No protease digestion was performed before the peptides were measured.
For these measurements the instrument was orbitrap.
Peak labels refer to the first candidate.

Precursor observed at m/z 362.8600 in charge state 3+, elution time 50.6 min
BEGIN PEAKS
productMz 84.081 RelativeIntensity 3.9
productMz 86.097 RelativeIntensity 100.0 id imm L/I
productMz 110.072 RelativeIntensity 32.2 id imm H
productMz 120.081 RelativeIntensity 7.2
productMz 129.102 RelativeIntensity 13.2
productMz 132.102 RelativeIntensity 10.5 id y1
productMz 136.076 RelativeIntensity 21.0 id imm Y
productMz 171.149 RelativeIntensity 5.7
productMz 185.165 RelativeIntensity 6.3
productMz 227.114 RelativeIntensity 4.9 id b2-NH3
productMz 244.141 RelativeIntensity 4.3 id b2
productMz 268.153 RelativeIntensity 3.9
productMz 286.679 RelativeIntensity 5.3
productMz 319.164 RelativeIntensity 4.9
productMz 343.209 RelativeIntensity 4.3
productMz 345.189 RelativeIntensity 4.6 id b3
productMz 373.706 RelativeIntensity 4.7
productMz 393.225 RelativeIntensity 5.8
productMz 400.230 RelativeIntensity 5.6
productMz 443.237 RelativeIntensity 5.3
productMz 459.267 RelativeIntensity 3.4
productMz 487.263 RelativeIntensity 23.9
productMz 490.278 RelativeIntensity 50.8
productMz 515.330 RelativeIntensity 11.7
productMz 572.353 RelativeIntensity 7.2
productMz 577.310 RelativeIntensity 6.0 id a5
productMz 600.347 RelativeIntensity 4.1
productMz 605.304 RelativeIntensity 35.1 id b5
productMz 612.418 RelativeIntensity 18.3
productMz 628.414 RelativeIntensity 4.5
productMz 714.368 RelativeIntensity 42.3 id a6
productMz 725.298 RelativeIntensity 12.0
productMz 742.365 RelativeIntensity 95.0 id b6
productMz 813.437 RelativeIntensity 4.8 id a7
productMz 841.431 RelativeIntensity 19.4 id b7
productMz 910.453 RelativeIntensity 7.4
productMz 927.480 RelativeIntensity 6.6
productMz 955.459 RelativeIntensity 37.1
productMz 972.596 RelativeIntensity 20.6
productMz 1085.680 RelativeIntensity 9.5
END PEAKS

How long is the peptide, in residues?
A total of 9 residues.

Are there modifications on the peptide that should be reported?
None.

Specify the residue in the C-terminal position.
That is leucine or isoleucine (L/I).

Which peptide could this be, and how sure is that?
{"SRTPYHVNL": 0.99}

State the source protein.
Proteasome subunit beta type-2 (PSMB2, P49721), residues 94 to 102.

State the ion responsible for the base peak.
m/z 86.097, ion imm L/I, the immonium ion of leucine or isoleucine.

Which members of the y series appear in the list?
y1.